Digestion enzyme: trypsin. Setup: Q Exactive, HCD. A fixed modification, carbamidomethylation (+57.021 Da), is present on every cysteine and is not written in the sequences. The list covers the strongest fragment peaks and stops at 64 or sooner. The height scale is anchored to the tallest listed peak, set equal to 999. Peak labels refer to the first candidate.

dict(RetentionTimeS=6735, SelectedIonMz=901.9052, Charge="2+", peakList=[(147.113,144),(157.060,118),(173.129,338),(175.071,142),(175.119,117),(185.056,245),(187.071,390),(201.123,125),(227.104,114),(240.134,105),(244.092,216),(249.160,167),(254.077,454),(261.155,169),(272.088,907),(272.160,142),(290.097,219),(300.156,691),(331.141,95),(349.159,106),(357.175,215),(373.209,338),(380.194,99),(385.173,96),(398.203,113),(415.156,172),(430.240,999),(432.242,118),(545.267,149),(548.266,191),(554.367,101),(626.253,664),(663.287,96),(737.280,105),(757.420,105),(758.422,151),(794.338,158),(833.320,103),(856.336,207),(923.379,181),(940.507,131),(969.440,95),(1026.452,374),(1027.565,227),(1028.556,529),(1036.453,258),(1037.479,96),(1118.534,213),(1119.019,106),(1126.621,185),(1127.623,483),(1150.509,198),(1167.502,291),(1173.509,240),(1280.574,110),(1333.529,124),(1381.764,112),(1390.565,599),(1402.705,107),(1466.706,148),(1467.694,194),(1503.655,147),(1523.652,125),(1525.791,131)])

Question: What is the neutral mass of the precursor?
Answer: 1801.796 Da, calculated as (m/z − 1.00728) × 2.

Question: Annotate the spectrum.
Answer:
- 187.071: b2
- 272.160: a3
- 300.156: b3
- 331.141: internal-LGC
- 349.159: internal-PNH
- 415.156: y4
- 626.253: y6
- 737.280: y7-H2O
- 856.336: y8
- 969.440: y9
- 1026.452: y10
- 1173.509: y11
- 1333.529: y12
- 1390.565: y13
- 1503.655: y14

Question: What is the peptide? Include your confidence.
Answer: GELLGCFGLTEPNHGSD (prob. 99%)

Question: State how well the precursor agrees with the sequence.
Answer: Calculated m/z 901.9043 implies an error of +1.0 ppm.

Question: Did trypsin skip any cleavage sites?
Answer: There are none.

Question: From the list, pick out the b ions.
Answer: b2 and b3.